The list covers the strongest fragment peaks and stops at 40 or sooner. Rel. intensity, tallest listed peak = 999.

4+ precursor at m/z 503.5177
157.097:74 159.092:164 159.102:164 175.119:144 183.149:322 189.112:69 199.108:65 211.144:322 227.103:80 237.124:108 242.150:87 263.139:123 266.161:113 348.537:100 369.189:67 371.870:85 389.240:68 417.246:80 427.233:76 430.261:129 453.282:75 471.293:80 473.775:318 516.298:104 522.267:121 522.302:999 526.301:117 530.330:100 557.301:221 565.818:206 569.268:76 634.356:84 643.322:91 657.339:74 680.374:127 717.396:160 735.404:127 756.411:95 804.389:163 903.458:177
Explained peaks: 389.240 (y3+), 526.301 (y4+), 804.389 (y6+), 903.458 (y7+), 557.301 (y9++), 371.870 (y9+++), 471.293 (b4+), 634.356 (b5+), 735.404 (b6+), 453.282 (b4-H2O+), 717.396 (b6-H2O+)
Peptide call: KQLTYTYPLVYDHKLE, very strong
Modified residues: none
Elemental formula: C95H143N21O27
Theoretical neutral mass: 2010.0462 Da
Intensity explained: 23%
Protein match: Deoxyribonuclease-2-alpha (Dnase2, P56542)
Taxon: Mus musculus
Precursor neutral mass: 2010.042 Da
Order not fixed by the main ion series: K1-T4, P8-L9, Y11-D12, K14-E16

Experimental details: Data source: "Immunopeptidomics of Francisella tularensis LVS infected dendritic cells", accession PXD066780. Enzyme field: none; sample not digested. Mass spectrometer: Q Exactive.